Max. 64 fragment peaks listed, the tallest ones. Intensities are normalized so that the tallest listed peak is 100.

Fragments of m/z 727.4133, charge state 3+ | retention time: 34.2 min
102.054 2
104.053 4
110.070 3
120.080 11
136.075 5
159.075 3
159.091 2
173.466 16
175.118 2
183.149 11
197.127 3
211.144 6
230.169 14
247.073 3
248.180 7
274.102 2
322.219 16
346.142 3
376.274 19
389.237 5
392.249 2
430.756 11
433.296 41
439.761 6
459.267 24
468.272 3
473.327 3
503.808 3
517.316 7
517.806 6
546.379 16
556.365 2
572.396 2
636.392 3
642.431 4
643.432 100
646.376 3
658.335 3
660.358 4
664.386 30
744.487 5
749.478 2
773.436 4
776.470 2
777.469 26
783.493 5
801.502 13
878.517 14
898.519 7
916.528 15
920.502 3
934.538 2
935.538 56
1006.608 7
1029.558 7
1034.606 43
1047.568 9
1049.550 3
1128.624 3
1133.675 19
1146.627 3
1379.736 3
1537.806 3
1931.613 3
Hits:
1. [+229.1629]-SLSFITGVVMDGTPIGK[+229.1629] | 99%
Formula: C93[13C]8H168N20[15N]2O28S
Theoretical neutral mass: 2179.2328 Da
Matched intensity: 79%
Source protein: Neutral ceramidase (CTHT_0041230, G0SA72)
Protein's organism: Chaetomium thermophilum
Measured neutral mass: 2179.218 Da
Stretches of unproven order: S1-S3, G12-T13
Interpreted peaks: 643.432 [y4]; 935.538 [b7]; 1034.606 [b8]; 433.296 [y2]; 664.386 [b4]; 777.469 [b5]; 1133.675 [b9]; 376.274 [y1]; 322.219 [y4++]; 546.379 [y3]; 916.528 [y7]; 230.169 [intact tag]; 878.517 [b6]; 801.502 [y6]; 120.080 [F immonium]; 183.149 [internal-PI-CO]; 1047.568 [y8]; 1006.608 [a8]; 517.316 [b3]; 1029.558 [y8-H2O]; 898.519 [y7-H2O]; 211.144 [internal-PI]; 783.493 [y6-H2O]; 104.053 [M immonium]; 346.142 [internal-VMD]; 159.075 [internal-TG]; 1128.624 [y9-H2O]; 1146.627 [y9]; 1379.736 [b11]; 646.376 [b4-H2O]; 636.392 [a4]; 1537.806 [b13]; 247.073 [internal-MD]; 274.102 [internal-DGT]; 749.478 [a5]; 392.249 [y6-H2O++]

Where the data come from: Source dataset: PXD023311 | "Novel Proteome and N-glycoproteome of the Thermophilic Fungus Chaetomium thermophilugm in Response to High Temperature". Sample organism: Thermochaetoides thermophila. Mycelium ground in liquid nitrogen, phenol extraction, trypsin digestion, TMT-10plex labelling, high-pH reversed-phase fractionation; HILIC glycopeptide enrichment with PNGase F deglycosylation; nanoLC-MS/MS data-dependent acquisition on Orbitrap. Sample details: strain: CGMCC 3.17990; material: mycelium; medium: CCM medium; time: 3 days growth; temperature: 30, 50 and 55 °C mixed in one TMT set; fraction: 7. Protease used: trypsin. Tandem mass spectra were obtained on Q Exactive Plus by means of HCD fragmentation.